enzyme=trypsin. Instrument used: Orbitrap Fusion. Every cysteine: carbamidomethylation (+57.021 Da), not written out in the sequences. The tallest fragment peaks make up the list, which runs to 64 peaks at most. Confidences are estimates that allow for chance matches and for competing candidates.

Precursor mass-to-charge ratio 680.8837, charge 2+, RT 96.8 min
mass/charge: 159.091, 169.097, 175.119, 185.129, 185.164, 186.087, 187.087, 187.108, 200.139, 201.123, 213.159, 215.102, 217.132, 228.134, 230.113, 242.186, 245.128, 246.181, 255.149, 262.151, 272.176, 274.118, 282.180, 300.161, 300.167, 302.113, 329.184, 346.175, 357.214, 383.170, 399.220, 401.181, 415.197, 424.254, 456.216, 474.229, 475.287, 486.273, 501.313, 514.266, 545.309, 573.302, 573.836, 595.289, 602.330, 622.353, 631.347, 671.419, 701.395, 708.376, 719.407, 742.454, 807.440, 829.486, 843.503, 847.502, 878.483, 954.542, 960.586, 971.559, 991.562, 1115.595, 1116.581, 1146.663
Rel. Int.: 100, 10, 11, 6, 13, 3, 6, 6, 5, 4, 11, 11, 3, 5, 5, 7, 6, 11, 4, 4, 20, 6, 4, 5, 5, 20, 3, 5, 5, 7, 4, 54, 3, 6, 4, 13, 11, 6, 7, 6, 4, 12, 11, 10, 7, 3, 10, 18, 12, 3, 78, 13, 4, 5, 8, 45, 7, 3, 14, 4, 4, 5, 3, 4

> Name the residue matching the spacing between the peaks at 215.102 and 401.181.
They sit 186.079 apart, and that matches tryptophan (W) (residue mass 186.079).

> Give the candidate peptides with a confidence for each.
VDWIKPFTQVK 99%

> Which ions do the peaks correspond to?
159.091 imm W
187.108 a2
200.139 internal QV-CO
215.102 b2
217.132 internal PF-CO
228.134 internal QV
230.113 internal TQ
242.186 internal IK
245.128 internal PF
246.181 y2
274.118 internal DW-CO
302.113 internal DW
329.184 internal TQV
346.175 internal PFT
357.214 y3-NH3
383.170 b3-H2O
401.181 b3
415.197 internal DWI
424.254 y7²⁺
475.287 y4
486.273 a4
514.266 b4
573.302 internal PFTQV
573.836 y9²⁺
622.353 y5
631.347 y10²⁺
701.395 y6-H2O
719.407 y6
829.486 y7-H2O
847.502 y7
960.586 y8
1115.595 b9
1146.663 y9
Probable co-eluting peptide: VLADLEGANADQTAGINIVR, charge 3, m/z 680.69; its peaks: y1 175.119, b2 213.159, b4 399.220, y4 501.313, y6 671.419, y7 742.454, y8 843.503, y9 971.559